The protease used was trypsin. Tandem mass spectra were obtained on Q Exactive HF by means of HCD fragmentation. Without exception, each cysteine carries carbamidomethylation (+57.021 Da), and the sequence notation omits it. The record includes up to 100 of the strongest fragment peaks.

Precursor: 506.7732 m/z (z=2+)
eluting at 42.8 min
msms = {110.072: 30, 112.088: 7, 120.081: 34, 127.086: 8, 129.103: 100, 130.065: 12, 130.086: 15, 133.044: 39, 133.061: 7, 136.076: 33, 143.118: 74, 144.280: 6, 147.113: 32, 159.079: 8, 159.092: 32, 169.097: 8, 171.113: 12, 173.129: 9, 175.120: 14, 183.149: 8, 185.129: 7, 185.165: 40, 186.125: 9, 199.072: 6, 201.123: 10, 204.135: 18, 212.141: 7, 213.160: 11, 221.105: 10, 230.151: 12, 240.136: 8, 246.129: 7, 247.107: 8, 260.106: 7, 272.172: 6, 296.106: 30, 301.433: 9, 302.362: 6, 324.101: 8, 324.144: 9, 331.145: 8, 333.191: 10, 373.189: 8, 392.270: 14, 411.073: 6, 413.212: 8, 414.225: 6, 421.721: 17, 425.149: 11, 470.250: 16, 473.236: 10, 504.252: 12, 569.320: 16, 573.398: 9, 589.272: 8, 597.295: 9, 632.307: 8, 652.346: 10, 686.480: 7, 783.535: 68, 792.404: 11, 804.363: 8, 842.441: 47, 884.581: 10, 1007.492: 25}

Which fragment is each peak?
110.072 [Imm-H] | 129.103 [y1-H2O] | 130.086 [y1-NH3] | 133.044 [Imm-C(cam)] | 143.118 [a2] | 147.113 [y1] | 159.092 [Imm-W] | 171.113 [b2] | 331.145 [b3] | 333.191 [y2] | 373.189 [internal-CLV] | 413.212 [y6-NH3++] | 421.721 [y6++] | 470.250 [y3] | 569.320 [y4] | 842.441 [y6]

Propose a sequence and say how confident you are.
1. GICLVHWK (secure)

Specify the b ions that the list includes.
b2 and b3.

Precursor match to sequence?
Against the calculated m/z of 506.7735, the error is -0.6 ppm.